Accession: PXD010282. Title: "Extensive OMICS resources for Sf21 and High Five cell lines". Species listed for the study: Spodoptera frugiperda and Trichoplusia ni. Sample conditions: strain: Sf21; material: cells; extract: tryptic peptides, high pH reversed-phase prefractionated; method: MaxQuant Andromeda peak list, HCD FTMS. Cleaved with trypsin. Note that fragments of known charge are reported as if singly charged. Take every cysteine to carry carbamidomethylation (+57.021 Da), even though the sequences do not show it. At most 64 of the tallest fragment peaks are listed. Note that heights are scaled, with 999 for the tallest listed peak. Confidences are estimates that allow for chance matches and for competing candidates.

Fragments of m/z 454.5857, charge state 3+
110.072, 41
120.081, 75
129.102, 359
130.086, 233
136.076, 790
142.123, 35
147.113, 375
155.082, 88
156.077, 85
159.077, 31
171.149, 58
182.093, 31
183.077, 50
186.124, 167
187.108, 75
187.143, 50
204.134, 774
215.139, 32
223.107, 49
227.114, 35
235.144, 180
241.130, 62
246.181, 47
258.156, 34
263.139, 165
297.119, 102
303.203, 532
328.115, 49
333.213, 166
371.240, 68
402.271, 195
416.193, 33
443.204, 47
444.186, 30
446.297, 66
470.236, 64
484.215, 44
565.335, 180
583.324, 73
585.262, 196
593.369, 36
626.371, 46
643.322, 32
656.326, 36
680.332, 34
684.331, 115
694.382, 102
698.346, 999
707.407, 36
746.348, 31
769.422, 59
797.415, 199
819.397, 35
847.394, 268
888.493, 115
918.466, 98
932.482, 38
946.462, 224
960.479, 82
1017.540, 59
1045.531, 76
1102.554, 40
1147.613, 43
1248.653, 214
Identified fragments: y1 (147.113), y2 (204.134), y3 (303.203), y4 (402.271), y5 (565.335), y10 (1147.613), y11 (1248.653), b2 (215.139), b3 (371.240), b3++ (186.124), b5 (583.324), b6 (698.346), b7 (797.415), b8 (960.479), y1-H2O (129.102), y1-NH3 (130.086), y2-NH3 (187.108), b6-H2O (680.332), a2 (187.143), a7 (769.422), a8 (932.482), int VY-CO (235.144), int TR (258.156), int VY (263.139), int PDD (328.115), int TRPD (470.236), int RPDD (484.215), imm(Y) (136.076)
Leading candidate: ITRPDDVYVVGK
Reliability: 99%
Next best: none in contention
Chemical formula: C61H100N16O19
Monoisotopic mass: 1360.7351 Da
Error: +0.2 ppm
Share of listed intensity explained: 70%
Protein: Nucleolar protein 11 (LOC118272354, A0A9R0EMV1)